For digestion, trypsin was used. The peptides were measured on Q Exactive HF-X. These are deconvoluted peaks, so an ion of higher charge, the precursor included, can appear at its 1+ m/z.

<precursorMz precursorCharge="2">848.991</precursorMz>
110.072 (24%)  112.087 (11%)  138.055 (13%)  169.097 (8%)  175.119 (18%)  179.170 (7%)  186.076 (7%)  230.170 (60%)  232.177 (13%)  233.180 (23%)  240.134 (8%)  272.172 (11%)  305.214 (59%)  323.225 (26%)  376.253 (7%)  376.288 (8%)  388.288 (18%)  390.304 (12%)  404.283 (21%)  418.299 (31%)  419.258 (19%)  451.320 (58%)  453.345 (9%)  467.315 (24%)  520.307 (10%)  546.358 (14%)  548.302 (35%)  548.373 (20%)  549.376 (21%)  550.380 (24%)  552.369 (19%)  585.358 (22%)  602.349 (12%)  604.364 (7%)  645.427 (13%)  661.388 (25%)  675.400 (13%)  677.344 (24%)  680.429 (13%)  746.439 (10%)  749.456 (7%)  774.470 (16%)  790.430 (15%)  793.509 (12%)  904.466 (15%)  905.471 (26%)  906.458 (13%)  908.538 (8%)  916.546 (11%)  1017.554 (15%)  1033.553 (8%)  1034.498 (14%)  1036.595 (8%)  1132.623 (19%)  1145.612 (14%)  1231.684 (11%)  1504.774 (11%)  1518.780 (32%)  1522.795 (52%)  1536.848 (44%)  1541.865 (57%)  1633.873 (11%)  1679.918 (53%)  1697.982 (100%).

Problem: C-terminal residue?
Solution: Lysine, symbol K.

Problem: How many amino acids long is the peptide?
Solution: Residues: 9.

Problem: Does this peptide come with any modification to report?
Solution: Yes (a TMTpro tag on the N-terminus and a TMTpro tag on K9).

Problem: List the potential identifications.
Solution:
* (+304.21)-NEIQDLQTK(+304.21) (confidence 0.99)

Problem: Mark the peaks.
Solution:
* 305.214 = intact tag
* 419.258 = b1
* 451.320 = y1
* 520.307 = a2
* 548.302 = b2
* 552.369 = y2
* 661.388 = b3
* 680.429 = y3
* 793.509 = y4
* 904.466 = b5
* 908.538 = y5
* 1017.554 = b6
* 1036.595 = y6
* 1145.612 = b7

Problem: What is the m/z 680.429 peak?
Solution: m/z 680.429 is identified as y3, representing the last 3 residues (QTK), charge 1+.

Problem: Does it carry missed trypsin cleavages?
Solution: None were missed.

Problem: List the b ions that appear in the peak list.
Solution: b1, b2, b3, b5, b6 and b7.